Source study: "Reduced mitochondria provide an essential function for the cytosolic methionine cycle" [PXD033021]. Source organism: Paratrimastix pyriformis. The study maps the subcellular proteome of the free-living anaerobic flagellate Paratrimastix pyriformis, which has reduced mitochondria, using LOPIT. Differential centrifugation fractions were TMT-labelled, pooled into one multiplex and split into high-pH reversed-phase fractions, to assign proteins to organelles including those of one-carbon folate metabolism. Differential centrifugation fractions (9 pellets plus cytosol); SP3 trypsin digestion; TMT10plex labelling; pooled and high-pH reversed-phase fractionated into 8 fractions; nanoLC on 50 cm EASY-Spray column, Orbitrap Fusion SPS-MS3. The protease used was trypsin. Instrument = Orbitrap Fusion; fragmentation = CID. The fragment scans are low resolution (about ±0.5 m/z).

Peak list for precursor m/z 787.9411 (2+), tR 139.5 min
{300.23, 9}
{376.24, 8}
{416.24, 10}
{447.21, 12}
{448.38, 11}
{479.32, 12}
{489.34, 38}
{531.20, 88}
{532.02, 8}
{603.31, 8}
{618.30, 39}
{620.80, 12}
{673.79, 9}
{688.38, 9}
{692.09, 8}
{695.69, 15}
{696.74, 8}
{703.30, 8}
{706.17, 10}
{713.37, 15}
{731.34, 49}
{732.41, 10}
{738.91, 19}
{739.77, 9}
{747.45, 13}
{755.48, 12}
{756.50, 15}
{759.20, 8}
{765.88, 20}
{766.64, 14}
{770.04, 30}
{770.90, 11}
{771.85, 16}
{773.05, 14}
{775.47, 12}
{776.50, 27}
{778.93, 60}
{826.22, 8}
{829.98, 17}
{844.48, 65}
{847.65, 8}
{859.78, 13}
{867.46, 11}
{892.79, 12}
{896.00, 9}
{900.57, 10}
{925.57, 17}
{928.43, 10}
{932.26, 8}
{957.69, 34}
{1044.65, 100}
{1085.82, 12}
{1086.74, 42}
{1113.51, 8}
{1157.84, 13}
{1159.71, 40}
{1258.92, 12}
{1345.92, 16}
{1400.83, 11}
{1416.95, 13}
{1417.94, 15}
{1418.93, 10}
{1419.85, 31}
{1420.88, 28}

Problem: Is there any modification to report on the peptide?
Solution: Yes, record a TMT 6/10/11-plex tag on the N-terminus.

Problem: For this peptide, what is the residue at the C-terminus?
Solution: Arginine, written R.

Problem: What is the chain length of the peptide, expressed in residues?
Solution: 12 residues in total.

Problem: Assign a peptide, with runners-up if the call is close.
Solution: (tmt)-WDSLLLEATAAR
Confidence: near certain, 99%

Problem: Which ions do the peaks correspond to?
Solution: 1044.65 y10; 531.20 b2; 844.48 y8 or b5; 778.93 precursor-H2O++; 731.34 y7 or b4; 1086.74 b7; 1159.71 y11; 618.30 y6 or b3; 489.34 y5; 957.69 y9; 713.37 b4-H2O or y7-H2O; 479.32 y9++; 1400.83 b11; 416.24 b1; 300.23 y3-NH3; 703.30 a4; 532.02 b2 iso1

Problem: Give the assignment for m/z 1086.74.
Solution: The ion b7 gives the peak at m/z 1086.74; it corresponds to the first 7 residues (WDSLLLE), charge 1+.

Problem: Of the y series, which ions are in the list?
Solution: y5, y9, y10 and y11.

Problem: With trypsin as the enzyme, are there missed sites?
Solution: None present.